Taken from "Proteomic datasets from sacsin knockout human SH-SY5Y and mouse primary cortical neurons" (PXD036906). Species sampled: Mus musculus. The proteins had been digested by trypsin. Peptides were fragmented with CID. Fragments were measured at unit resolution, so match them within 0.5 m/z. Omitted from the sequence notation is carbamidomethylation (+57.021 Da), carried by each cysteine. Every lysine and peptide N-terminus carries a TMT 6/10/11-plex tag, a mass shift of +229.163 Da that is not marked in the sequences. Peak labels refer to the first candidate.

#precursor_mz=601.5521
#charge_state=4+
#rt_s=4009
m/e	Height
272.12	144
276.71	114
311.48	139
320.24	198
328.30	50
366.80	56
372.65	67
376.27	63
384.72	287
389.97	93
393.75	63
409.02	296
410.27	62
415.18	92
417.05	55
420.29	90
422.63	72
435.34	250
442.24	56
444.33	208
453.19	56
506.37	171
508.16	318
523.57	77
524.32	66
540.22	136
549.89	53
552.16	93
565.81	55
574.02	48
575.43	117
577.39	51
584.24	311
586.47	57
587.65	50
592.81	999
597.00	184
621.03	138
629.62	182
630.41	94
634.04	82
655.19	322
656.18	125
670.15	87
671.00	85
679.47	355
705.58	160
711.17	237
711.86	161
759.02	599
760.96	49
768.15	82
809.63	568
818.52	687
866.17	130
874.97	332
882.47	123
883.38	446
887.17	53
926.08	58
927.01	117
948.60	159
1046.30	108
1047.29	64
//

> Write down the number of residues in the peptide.
A total of 18 residues.

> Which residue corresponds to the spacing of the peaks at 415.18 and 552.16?
The gap amounts to 136.98; the matching residue is histidine (H) at residue mass 137.06.

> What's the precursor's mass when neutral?
The value is 2402.179 Da, the product of (m/z − 1.00728) and 4.

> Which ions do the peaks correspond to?
272.12	y2+ +PR
409.02	y3+ +H
508.16	y4+ +V
655.19	y5+ +F
328.30	y5++
883.38	y7+ +DL
442.24	y7++
1046.30	y8+ +Y
759.02	y12++
506.37	y12+++
809.63	y13++ +T
415.18	b2+ +AN
552.16	b3+ +H
276.71	b3++
320.24	b4++ +S
393.75	b5++ +F
887.17	b6+ +T
444.33	b6++
549.89	b8++ +PN
629.62	b9++ +C
679.47	b10++ +V
760.96	b11++ +Y
818.52	b12++ +D
874.97	b13++ +L
948.60	b14++ +F
384.72	y6++ or b5-H2O++
768.15	y6+ or b5-H2O+
597.00	parent-H2O++++
656.18	y5+ iso1
1047.29	y8+ iso1

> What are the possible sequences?
ANHSFTPNCVYDLFVHPR
Confidence: near certain
Not ruled out: none in contention

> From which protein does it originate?
Histone-lysine N-methyltransferase SETD7 (Setd7, Q8VHL1), residues 295 to 312.

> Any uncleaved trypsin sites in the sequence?
None present.